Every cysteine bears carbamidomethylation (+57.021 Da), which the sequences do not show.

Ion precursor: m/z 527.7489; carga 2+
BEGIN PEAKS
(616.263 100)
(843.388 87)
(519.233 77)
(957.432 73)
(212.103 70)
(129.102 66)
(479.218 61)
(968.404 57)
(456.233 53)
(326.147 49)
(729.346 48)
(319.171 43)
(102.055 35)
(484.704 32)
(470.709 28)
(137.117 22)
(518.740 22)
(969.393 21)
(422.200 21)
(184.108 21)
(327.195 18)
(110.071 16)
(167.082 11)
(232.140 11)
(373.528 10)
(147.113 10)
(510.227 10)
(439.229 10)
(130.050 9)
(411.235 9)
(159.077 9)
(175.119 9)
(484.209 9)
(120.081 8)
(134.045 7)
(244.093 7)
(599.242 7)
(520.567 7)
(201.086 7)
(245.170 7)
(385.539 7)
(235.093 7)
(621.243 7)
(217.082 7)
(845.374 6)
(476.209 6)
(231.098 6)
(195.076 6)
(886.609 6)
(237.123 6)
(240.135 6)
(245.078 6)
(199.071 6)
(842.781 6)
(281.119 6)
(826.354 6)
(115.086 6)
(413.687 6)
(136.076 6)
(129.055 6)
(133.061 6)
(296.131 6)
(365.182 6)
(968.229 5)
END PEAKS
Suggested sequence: PNNLCHSGR - 99%
Modifications: only the fixed ones
Monoisotopic mass: 1053.4774 Da
Bonds covered: 8 of 8
Source protein: Eukaryotic peptide chain release factor GTP-binding subunit ERF3A (GSPT1, P15170)
Organism: Homo sapiens
Measured neutral mass: 1053.483 Da
Annotation:
* 175.12 = y1 +R
* 232.14 = y2 +G
* 319.17 = y3 +S
* 456.23 = y4 +H
* 616.26 = y5 +C
* 729.35 = y6 +L
* 843.39 = y7 +N
* 422.20 = y7++
* 957.43 = y8 +N
* 479.22 = y8++
* 212.10 = b2 +PN
* 326.15 = b3 +N
* 439.23 = b4 +L
* 826.35 = y7-NH3
* 413.69 = y7-NH3++
* 470.71 = y8-NH3++
* 195.08 = b2-NH3
* 184.11 = a2
* 411.24 = a4
* 518.74 = parent-H2O++
* 519.23 = parent-NH3++
* 110.07 = H immonium

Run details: The biological material was derived from Homo sapiens. Sample details: material: prostate tissue, FFPE radical prostatectomy; extract: whole cell protein extract, FASP digest; method: super-SILAC spike-in, SAX fractionation, Q Exactive. Dissociation method: HCD.